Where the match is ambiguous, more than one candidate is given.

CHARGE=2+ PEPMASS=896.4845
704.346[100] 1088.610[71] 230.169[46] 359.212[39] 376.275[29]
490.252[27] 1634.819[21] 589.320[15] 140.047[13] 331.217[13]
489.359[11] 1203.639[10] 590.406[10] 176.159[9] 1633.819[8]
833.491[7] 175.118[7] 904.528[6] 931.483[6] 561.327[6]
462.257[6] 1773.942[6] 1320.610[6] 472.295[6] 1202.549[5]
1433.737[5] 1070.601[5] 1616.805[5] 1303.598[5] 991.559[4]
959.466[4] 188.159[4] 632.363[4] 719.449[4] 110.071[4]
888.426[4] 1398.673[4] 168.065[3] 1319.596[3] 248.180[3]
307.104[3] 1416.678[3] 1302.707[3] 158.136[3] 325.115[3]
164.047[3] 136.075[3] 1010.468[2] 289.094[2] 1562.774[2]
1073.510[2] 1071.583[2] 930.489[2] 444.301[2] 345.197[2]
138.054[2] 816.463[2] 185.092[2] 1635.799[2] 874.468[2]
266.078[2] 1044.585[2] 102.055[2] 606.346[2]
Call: [TMT6plex]-EMVDPSANETLK[TMT6plex]
ID confidence: 99%
Modified residues: a TMT 6/10/11-plex tag on the N-terminus and a TMT 6/10/11-plex tag on K12
Formula: C71[13C]8H132N16[15N]2O26S
Calculated monoisotopic mass: 1790.9490 Da
Precursor mass error: +3.0 ppm
Matched intensity: 76%
Bond coverage: 11 of 11
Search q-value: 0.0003
From protein: Uncharacterized protein (NEMVEDRAFT_v1g212997, A7SIY7)
Protein positions: 11-22
Taxon: Nematostella vectensis
Measured neutral mass: 1790.954 Da
Stretches of unproven order: none
Ion assignments:
102.055  E immonium
185.092  internal-PS
230.169  whole tag
331.217  a(1)
359.212  b(1)
376.275  y(1)
462.257  a(2)
489.359  y(2)
490.252  b(2)
561.327  a(3)
589.320  b(3)
590.406  y(3)
704.346  b(4)
719.449  y(4)
816.463  y(5)-NH3
833.491  y(5)
888.426  b(6)
904.528  y(6)
959.466  b(7)
991.559  y(7)
1070.601  y(8)-H2O
1071.583  y(8)-NH3
1073.510  b(8)
1088.610  y(8)
1202.549  b(9)
1203.639  y(9)
1302.707  y(10)
1303.598  b(10)
1398.673  b(11)-H2O
1416.678  b(11)
1433.737  y(11)

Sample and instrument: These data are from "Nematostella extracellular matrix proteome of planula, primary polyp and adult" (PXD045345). The sample was obtained from Nematostella vectensis. The sample: material: decellularized mesoglea (extracellular matrix). Digestion protease: trypsin. Analysis was carried out on Q Exactive.